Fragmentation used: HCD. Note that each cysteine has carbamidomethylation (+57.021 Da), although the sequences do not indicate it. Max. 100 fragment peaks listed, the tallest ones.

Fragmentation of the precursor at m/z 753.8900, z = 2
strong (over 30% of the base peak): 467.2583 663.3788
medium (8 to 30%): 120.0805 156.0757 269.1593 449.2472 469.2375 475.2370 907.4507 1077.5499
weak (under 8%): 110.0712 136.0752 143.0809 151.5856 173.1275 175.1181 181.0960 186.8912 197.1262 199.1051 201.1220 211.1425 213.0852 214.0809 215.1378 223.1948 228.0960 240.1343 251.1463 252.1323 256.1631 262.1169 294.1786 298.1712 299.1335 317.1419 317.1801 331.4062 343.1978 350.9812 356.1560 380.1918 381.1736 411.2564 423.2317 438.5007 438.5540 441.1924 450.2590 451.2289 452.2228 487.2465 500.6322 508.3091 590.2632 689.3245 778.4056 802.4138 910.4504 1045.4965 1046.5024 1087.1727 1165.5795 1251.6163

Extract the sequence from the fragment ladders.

The precursor's neutral mass is 1505.765 Da, given m/z 753.8900 and charge 2+.

y series, C-terminal residue first, counted from water plus a proton (19.018):
y1 156.0757: +137.0579 = H
y2 269.1593: +113.0836 = L/I
y4 467.2583: +198.0990 = maybe P + T; order not shown
y6 663.3788: +196.1205 = maybe P + V; order not shown
y7 778.4056: +115.0268 = D
y8 907.4507: +129.0451 = E
y10 1077.5499: +170.0992 = maybe A + V, or G + L/I; order not shown
y12 1251.6163: +174.0664 = a mass that would fit S + S
From the end of the y ladder to the whole peptide (MH+): 255.16 = maybe R + V; order not shown

From the N-terminus, the b series, with one proton (1.007) as its origin:
b2 143.0809: +142.0736 = a mass that would fit A + A
b3 256.1631: +113.0822 = L/I
b4 343.1978: +87.0347 = S
b6 487.2465: +144.0487 = maybe G + S; order not shown

From b 343.1978, y 1077.5499 and the neutral mass: 87.03 = S
From b 487.2465, y 1077.5499 and the neutral mass: 57.02 = G
From b 487.2465, y 907.4507 and the neutral mass: 113.08 = L/I

These singly charged ions give only part of the sequence: [gap 142.0736]LSSGLED[gap 196.1205][gap 198.0990]LH. L = Leu or Ile.

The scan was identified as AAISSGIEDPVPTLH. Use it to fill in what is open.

142.0736 = AA (calculated 142.074)
196.1205 = PV (calculated 196.121)
198.0990 = PT (calculated 198.100)
Calculated mass 1505.773 Da; observed 1505.765 Da.

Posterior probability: 99%
Peak annotations: {"110.07": "immonium H", "143.08": "b2", "156.08": "y1", "173.13": "int IS-CO", "181.10": "int PT-H2O", "197.13": "int PV", "199.11": "int PT", "201.12": "int IS", "213.09": "int DP", "215.14": "int TL", "256.16": "b3", "269.16": "y2", "294.18": "int PVP", "343.20": "b4", "411.26": "int VPTL", "441.19": "int EDPV", "449.25": "y4-H2O", "467.26": "y4", "469.24": "b6-H2O", "487.25": "b6", "508.31": "int PVPTL", "663.38": "y6", "778.41": "y7", "907.45": "y8", "1077.55": "y10", "1251.62": "y12"}